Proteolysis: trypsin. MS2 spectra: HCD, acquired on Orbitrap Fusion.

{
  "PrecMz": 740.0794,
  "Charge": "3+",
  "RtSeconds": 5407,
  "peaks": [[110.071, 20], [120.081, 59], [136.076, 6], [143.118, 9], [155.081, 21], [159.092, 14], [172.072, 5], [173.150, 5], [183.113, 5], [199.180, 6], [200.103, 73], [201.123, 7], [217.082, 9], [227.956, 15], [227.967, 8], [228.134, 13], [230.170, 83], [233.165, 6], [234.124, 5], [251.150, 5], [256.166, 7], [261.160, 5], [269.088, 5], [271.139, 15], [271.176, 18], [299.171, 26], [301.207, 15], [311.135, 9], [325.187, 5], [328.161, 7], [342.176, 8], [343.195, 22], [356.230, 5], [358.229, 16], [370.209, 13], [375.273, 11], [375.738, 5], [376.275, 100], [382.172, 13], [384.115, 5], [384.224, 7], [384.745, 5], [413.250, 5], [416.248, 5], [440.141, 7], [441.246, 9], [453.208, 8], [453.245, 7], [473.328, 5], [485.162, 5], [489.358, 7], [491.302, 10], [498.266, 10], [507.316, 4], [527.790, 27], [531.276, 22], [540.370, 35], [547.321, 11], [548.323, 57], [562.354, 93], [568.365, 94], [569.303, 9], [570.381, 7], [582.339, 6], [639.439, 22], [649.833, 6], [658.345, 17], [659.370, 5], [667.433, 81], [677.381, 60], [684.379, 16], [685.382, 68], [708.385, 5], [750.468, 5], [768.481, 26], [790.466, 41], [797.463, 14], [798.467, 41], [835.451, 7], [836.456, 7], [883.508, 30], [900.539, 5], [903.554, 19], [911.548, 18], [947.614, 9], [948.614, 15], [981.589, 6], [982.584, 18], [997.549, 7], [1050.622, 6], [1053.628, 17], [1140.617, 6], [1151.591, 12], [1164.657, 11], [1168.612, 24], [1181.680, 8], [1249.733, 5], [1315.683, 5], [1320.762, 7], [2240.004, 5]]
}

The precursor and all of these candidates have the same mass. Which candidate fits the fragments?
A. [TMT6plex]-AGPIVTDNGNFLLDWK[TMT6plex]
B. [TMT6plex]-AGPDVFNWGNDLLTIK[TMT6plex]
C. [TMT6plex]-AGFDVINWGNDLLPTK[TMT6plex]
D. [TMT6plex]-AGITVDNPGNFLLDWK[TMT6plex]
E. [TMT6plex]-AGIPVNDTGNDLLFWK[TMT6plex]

A
Matched b and y ions per candidate: 16 for A, 4 for B, 3 for C, 12 for D and 10 for E.

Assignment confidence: very high, 99%
Peak identities: 120.081 is imm(F), 155.081 is internal GP, 159.092 is imm(W), 172.072 is internal NG, 183.113 is internal VT-18, 201.123 is internal VT, 217.082 is internal TD, 230.170 is cleaved tag, 233.165 is internal FL-28, 261.160 is internal FL, 301.207 is b1, 358.229 is b2, 376.275 is y1, 540.370 is a4, 562.354 is y2, 568.365 is b4, 639.439 is a5, 659.370 is y3-18, 667.433 is b5, 677.381 is y3, 750.468 is b6-18, 768.481 is b6, 790.466 is y4, 883.508 is b7, 903.554 is y5, 997.549 is b8, 1050.622 is y6, 1140.617 is a10, 1151.591 is b10-17, 1164.657 is y7, 1168.612 is b10, 1315.683 is b11